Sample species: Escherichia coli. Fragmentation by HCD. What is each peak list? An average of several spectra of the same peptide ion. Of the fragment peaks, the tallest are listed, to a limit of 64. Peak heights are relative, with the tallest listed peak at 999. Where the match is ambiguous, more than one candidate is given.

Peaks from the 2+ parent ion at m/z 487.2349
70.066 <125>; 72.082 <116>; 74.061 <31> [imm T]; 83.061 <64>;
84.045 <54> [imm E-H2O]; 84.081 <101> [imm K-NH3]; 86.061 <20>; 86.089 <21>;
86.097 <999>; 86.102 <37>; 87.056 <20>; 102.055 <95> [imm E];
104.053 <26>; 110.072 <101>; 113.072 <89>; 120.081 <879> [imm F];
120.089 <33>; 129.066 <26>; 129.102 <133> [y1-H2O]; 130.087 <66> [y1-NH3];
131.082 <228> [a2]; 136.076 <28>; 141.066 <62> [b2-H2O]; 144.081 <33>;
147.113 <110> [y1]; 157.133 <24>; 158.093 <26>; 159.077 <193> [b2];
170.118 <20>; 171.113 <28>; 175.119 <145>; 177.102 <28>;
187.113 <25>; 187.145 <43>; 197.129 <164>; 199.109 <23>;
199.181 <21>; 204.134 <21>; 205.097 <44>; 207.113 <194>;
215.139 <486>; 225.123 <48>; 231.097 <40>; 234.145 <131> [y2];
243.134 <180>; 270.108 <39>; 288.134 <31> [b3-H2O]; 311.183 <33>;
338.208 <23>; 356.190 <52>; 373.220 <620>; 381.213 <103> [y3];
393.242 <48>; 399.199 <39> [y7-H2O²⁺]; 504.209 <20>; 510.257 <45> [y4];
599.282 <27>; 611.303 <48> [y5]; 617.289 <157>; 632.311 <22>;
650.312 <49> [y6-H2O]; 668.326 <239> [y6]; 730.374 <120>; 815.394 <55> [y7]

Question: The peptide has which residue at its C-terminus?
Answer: Lysine, i.e. K.

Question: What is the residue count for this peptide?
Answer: 9 amino acid residues.

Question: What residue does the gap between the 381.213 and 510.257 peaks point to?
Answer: They sit 129.044 apart, and that matches glutamate (E) (residue mass 129.043).

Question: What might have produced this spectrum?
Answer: ASFGTEFSK
Probability correct: 0.99

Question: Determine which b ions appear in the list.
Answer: b2.